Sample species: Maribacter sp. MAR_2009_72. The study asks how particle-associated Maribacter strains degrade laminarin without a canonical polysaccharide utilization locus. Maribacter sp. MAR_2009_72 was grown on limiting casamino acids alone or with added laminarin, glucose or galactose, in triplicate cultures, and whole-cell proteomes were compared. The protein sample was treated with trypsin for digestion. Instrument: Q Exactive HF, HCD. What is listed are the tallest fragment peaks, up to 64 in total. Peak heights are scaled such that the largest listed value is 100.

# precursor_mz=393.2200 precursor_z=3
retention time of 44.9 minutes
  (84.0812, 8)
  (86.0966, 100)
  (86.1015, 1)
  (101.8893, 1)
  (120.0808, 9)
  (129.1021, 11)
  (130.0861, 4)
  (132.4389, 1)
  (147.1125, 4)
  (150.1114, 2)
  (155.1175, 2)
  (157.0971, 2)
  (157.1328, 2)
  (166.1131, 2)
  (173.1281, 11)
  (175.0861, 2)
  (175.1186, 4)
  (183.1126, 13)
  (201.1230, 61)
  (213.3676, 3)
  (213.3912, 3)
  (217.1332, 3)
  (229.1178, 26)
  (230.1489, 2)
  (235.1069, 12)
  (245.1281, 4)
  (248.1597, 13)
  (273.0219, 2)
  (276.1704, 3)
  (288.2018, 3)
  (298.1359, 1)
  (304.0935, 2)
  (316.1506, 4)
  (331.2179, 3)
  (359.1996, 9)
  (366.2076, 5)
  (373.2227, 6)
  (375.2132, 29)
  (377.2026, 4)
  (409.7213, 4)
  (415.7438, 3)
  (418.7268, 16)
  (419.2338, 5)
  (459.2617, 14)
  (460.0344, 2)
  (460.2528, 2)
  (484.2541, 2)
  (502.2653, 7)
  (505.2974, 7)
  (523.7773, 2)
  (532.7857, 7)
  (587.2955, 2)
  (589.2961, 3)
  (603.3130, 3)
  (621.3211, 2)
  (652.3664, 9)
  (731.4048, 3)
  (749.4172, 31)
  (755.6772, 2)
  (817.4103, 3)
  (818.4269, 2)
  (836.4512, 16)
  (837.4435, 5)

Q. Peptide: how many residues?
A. Its length is 10 residues.

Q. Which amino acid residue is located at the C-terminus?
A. K (lysine).

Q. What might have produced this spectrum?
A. LDLSPFKETK [confident]

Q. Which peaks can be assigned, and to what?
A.
| m/z | ion |
|---|---|
| 84.0812 | imm(K-NH3) |
| 86.0966 | imm(L/I) |
| 120.0808 | imm(F) |
| 129.1021 | y1-H2O |
| 130.0861 | y1-NH3 |
| 147.1125 | y1 |
| 201.1230 | a2 |
| 217.1332 | internal-PF-CO |
| 229.1178 | b2 |
| 230.1489 | y2-H2O |
| 245.1281 | internal-PF |
| 248.1597 | y2 |
| 276.1704 | internal-FK |
| 316.1506 | internal-DLS |
| 366.2076 | y6-H2O++ |
| 373.2227 | internal-PFK |
| 375.2132 | y6++ |
| 377.2026 | y3 |
| 409.7213 | y7-H2O++ |
| 418.7268 | y7++ |
| 460.2528 | internal-SPFK |
| 502.2653 | internal-PFKE |
| 505.2974 | y4 |
| 523.7773 | y9-H2O++ |
| 532.7857 | y9++ |
| 603.3130 | internal-PFKET |
| 652.3664 | y5 |
| 731.4048 | y6-H2O |
| 749.4172 | y6 |
| 836.4512 | y7 |

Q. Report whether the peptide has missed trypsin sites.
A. 1 altogether: after K7.

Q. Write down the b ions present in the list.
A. b2.

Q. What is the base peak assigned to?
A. m/z 86.0966 is assigned as imm(L/I), that is, the immonium ion of leucine or isoleucine.

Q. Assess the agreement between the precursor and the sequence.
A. A theoretical m/z of 393.2203 puts the error at -0.7 ppm.